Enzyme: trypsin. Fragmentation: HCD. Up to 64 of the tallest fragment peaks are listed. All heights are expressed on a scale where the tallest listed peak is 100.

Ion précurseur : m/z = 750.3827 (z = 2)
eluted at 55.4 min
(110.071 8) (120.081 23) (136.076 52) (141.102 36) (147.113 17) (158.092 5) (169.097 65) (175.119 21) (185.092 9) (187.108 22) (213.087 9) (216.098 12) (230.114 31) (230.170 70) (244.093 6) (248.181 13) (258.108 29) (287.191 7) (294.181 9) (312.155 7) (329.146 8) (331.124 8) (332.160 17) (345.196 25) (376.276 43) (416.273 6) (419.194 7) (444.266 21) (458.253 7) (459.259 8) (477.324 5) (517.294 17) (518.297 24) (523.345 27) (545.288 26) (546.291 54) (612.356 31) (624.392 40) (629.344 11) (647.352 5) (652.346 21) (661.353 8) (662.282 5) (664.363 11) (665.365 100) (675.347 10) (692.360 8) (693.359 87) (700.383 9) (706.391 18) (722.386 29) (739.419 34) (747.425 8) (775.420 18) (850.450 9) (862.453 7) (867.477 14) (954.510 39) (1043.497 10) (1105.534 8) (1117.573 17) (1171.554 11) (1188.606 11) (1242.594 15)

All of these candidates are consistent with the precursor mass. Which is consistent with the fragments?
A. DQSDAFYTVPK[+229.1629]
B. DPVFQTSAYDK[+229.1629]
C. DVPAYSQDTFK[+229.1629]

C
Matches among the b and y ions: 3 for A, 4 for B and 9 for C.

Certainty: very strong, 99%
Ions assigned: 376.276 -> y1 | 523.345 -> y2 | 624.392 -> y3 | 739.419 -> y4 | 867.477 -> y5 | 954.510 -> y6 | 1117.573 -> y7 | 1188.606 -> y8 | 312.155 -> b3 | 722.386 -> y4-NH3 | 850.450 -> y5-NH3 | 187.108 -> a2 | 331.124 -> int. SQD | 332.160 -> int. PAY | 419.194 -> int. PAYS | 662.282 -> int. PAYSQD | 120.081 -> immonium F | 136.076 -> immonium Y | 230.170 -> tag ion